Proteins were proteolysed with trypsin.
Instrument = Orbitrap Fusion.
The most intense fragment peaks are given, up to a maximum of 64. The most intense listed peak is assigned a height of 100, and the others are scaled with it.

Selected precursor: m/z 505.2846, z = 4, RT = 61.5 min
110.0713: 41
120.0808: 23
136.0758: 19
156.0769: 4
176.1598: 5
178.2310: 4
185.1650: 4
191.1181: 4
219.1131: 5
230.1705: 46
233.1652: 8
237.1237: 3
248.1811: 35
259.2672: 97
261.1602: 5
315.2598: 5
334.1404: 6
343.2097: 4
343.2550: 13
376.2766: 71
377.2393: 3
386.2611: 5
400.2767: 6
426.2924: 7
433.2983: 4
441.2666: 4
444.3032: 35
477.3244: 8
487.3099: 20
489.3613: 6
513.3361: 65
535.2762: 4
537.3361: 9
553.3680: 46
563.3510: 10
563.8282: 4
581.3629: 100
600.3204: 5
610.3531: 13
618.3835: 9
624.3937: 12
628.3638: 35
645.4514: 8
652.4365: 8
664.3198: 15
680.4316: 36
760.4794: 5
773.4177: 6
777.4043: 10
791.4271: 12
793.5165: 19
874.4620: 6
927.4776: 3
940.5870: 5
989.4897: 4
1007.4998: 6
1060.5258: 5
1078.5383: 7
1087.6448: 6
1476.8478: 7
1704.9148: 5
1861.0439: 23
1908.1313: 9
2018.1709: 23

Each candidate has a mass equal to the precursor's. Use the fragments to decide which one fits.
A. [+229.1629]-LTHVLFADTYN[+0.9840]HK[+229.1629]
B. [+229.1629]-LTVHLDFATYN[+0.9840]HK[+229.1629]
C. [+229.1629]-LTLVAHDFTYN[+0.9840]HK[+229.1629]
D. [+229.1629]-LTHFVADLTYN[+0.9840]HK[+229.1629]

Answer: A
Matched b and y ions: 13 for A, 9 for B, 7 for C and 8 for D.

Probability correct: 0.99
Peak assignments: 110.0713 imm. H | 120.0808 imm. F | 136.0758 imm. Y | 191.1181 internal FA-CO | 219.1131 internal FA | 230.1705 intact tag | 233.1652 internal LF-CO | 261.1602 internal LF | 315.2598 a1 | 334.1404 internal FAD | 343.2550 b1 | 376.2766 y1 | 426.2924 b2-H2O | 444.3032 b2 | 513.3361 y2 | 553.3680 a3 | 563.3510 b3-H2O | 563.8282 b8²⁺ | 581.3629 b3 | 610.3531 y3-H2O | 628.3638 y3 | 652.4365 a4 | 680.4316 b4 | 773.4177 y4-H2O | 791.4271 y4 | 793.5165 b5 | 874.4620 y5-H2O | 940.5870 b6 | 989.4897 y6-H2O | 1007.4998 y6 | 1060.5258 y7-H2O | 1078.5383 y7